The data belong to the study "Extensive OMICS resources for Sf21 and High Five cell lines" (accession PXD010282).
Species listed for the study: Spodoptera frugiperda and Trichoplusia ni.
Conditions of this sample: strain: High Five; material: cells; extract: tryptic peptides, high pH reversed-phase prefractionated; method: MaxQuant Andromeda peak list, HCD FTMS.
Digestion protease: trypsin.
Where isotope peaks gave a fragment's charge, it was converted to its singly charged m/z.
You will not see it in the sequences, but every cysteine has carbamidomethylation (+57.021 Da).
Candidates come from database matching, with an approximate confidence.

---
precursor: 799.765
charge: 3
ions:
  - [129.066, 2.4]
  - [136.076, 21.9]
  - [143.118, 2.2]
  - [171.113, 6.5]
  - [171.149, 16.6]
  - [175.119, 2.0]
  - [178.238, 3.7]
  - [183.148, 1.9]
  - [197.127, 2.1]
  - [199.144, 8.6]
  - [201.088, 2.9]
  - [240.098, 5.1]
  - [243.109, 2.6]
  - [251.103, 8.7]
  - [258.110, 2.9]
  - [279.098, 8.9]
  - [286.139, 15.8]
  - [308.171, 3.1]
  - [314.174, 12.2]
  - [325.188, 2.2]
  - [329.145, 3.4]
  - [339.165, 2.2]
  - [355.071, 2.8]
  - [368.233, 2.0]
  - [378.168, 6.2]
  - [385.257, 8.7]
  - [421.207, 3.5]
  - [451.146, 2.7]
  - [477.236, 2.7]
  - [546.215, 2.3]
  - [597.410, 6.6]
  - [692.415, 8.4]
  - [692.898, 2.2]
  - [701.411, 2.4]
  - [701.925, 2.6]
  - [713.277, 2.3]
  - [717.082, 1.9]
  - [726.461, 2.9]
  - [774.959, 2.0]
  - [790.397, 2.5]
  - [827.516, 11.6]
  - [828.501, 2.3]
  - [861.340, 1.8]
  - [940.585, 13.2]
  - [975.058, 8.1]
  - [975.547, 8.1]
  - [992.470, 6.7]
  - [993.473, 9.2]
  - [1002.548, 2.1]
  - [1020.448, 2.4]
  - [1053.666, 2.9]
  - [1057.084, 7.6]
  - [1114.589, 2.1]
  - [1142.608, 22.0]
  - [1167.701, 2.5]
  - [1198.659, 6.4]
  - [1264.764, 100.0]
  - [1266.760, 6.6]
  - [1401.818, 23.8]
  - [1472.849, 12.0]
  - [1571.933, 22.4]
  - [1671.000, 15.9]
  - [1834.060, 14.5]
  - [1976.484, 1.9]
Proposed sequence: IGDYDYVVAHPNIITELVPIR
Estimated probability: 99%
Alternative assignments: none found
Mods: none
Molecular formula: C111H173N27O32
Calculated mass: 2396.2740 Da
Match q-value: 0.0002
Taxon: Trichoplusia ni
Precursor neutral mass: 2396.273 Da
Stretches of unproven order: I14-T15, L17-V18, P19-I20
Fragment assignments: 136.076 -> immonium Y, 143.118 -> a2, 171.113 -> b2, 171.149 -> internal VV-28, 175.119 -> y1, 197.127 -> internal VP, 199.144 -> internal VV, 251.103 -> internal DY-28, 279.098 -> internal DY, 286.139 -> b3, 308.171 -> internal VAH, 325.188 -> internal PNI, 368.233 -> y3-17, 378.168 -> internal DYV, 385.257 -> y3, 451.146 -> internal GDYD, 477.236 -> internal DYVV, 546.215 -> b5-18, 597.410 -> y5, 692.415 -> y12-18(2+), 692.898 -> y12-17(2+), 701.411 -> y12(2+), 726.461 -> y6, 940.585 -> y8, 975.058 -> y17(2+), 1053.666 -> y9, 1142.608 -> y20(2+), 1167.701 -> y10, 1264.764 -> y11, 1401.818 -> y12, 1472.849 -> y13, 1571.933 -> y14, 1671.000 -> y15, 1834.060 -> y16